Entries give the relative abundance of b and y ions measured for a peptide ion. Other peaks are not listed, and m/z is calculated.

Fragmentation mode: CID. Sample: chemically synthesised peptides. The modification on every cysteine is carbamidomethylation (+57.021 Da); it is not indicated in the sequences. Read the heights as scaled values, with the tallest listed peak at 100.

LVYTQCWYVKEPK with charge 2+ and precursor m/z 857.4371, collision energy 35
m/z: 244.166 height: 9.0 annotation: y2
m/z: 373.208 height: 11.0 annotation: y3
m/z: 376.223 height: 7.0 annotation: b3
m/z: 382.221 height: 2.0 annotation: y6^2+
m/z: 475.261 height: 2.0 annotation: y7^2+
m/z: 477.271 height: 9.0 annotation: b4
m/z: 501.303 height: 21.0 annotation: y4
m/z: 555.276 height: 3.0 annotation: y8^2+
m/z: 600.372 height: 19.0 annotation: y5
m/z: 605.329 height: 7.0 annotation: b5
m/z: 669.829 height: 11.0 annotation: y10^2+
m/z: 671.337 height: 1.0 annotation: b10^2+
m/z: 735.858 height: 4.0 annotation: b11^2+
m/z: 751.361 height: 100.0 annotation: y11^2+
m/z: 763.435 height: 19.0 annotation: y6
m/z: 765.360 height: 3.0 annotation: b6
m/z: 784.384 height: 10.0 annotation: b12^2+
m/z: 800.895 height: 12.0 annotation: y12^2+
m/z: 949.514 height: 19.0 annotation: y7
m/z: 951.439 height: 7.0 annotation: b7
m/z: 1109.545 height: 51.0 annotation: y8
m/z: 1114.503 height: 9.0 annotation: b8
m/z: 1213.571 height: 15.0 annotation: b9
m/z: 1237.603 height: 16.0 annotation: y9
m/z: 1338.651 height: 18.0 annotation: y10
m/z: 1341.666 height: 6.0 annotation: b10
m/z: 1470.709 height: 62.0 annotation: b11
m/z: 1501.714 height: 17.0 annotation: y11

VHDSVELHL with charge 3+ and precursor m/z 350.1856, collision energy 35
m/z: 220.100 height: 10.0 annotation: b4^2+
m/z: 256.147 height: 100.0 annotation: y4^2+
m/z: 269.161 height: 21.0 annotation: y2
m/z: 305.682 height: 2.0 annotation: y5^2+
m/z: 334.156 height: 16.0 annotation: b6^2+
m/z: 382.245 height: 25.0 annotation: y3
m/z: 439.194 height: 13.0 annotation: b4
m/z: 459.227 height: 4.0 annotation: b8^2+
m/z: 511.287 height: 76.0 annotation: y4
m/z: 538.262 height: 12.0 annotation: b5

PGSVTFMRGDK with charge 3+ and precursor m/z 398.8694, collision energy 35
m/z: 147.113 height: 7.0 annotation: y1
m/z: 155.081 height: 7.0 annotation: b2
m/z: 242.114 height: 4.0 annotation: b3
m/z: 319.161 height: 2.0 annotation: y3
m/z: 341.182 height: 7.0 annotation: b4
m/z: 377.189 height: 7.0 annotation: y6^2+
m/z: 427.713 height: 10.0 annotation: y7^2+
m/z: 438.723 height: 4.0 annotation: b8^2+
m/z: 442.230 height: 3.0 annotation: b5
m/z: 467.234 height: 1.0 annotation: b9^2+
m/z: 475.262 height: 3.0 annotation: y4
m/z: 477.247 height: 11.0 annotation: y8^2+
m/z: 520.763 height: 34.0 annotation: y9^2+
m/z: 524.748 height: 34.0 annotation: b10^2+
m/z: 549.274 height: 100.0 annotation: y10^2+
m/z: 589.298 height: 5.0 annotation: b6
m/z: 606.303 height: 6.0 annotation: y5
m/z: 753.371 height: 4.0 annotation: y6
m/z: 854.419 height: 4.0 annotation: y7

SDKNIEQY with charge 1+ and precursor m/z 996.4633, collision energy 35
m/z: 310.140 height: 7.1 annotation: y2
m/z: 445.204 height: 32.2 annotation: b4
m/z: 552.266 height: 53.6 annotation: y4
m/z: 687.331 height: 100.0 annotation: b6
m/z: 815.389 height: 60.7 annotation: b7